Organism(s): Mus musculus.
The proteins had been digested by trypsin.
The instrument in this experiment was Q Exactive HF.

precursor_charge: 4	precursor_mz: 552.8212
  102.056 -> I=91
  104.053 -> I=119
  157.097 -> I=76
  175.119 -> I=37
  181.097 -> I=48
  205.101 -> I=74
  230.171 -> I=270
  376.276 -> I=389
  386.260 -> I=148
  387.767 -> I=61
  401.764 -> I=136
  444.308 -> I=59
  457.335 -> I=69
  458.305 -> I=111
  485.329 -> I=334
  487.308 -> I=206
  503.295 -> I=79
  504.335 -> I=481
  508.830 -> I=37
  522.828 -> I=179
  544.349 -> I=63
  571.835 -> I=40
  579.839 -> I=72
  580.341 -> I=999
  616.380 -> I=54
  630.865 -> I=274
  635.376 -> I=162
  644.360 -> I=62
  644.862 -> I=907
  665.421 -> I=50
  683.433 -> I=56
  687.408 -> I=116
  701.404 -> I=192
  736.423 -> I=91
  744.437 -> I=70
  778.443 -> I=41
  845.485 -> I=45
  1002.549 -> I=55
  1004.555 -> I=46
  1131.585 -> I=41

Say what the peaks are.
376.28 -> y1 +K[TMT6plex], 504.34 -> y2 +Q, 635.38 -> y3 +M, 736.42 -> y4 +T, 401.76 -> b3++ +[TMT6plex]-SK[TMT6plex]Q, 458.31 -> b4++ +L, 522.83 -> b5++ +E, 580.34 -> b6++ +D, 644.86 -> b7++ +E, 701.40 -> b8++ +L, 487.31 -> y2-NH3, 778.44 -> b10-H2O++, 102.06 -> immonium E, 104.05 -> immonium M, 230.17 -> intact tag

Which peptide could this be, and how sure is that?
[TMT6plex]-SK[TMT6plex]QLEDELATMQK[TMT6plex] - 99%
Another precursor seems to contribute: [TMT6plex]-VGVPTETGALTLNR (3+), giving 175.12 -> y1, 386.26 -> b2, 485.33 -> b3, 503.30 -> y4, 616.38 -> y5, 683.43 -> b5, 744.44 -> y7, 845.49 -> y8